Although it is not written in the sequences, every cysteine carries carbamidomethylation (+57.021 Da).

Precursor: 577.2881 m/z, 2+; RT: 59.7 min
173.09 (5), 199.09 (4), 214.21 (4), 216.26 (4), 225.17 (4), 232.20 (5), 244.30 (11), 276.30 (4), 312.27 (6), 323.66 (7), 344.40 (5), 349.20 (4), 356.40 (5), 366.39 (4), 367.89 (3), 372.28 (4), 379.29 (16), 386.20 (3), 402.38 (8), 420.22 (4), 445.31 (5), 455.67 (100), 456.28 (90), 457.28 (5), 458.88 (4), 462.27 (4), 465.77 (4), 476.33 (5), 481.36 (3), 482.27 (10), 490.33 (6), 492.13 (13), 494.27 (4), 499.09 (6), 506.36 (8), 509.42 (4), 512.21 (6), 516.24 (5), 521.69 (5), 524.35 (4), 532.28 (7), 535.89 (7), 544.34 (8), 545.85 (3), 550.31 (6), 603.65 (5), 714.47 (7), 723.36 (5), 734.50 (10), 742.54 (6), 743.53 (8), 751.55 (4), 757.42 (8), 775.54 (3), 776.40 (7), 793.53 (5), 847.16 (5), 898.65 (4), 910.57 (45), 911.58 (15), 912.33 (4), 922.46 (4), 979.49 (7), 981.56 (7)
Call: DGAPAYSIFGR
Estimated probability: 98%
Next best: -
Modified residues: none
Theoretical neutral mass: 1152.5564 Da
Mass error: +4.6 ppm
Matched intensity: 42%
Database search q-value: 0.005
Source protein: Ciliary microtubule associated protein 1B (CIMAP1B, F1RXT6)
Location: 82-92
Taxon: Sus scrofa
Precursor neutral mass: 1152.562 Da
Order not shown by the fragments: D1-G2, P4-A5, Y6-I8
Peaks accounted for: 173.09 b(2), 214.21 y(2)-H2O, 216.26 a(3), 232.20 y(2), 244.30 b(3), 379.29 y(3), 455.67 y(8)++, 482.27 y(9)-H2O++, 742.54 y(6), 757.42 b(8)-H2O, 775.54 b(8), 910.57 y(8), 911.58 y(8) 13C, 922.46 b(9), 979.49 b(10), 981.56 y(9)

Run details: The biological material was derived from Sus scrofa domesticus. Sample details: strain: Pietrain; material: epididymal spermatozoa; health: mature fertile; fraction: gel band 17; extract: SDS extraction, SDS-PAGE in-gel tryptic digest. Proteins were proteolysed with trypsin. Fragmentation was carried out by CID, with LTQ Orbitrap Velos as the instrument. Fragments were measured at unit resolution, so match them within 0.5 m/z.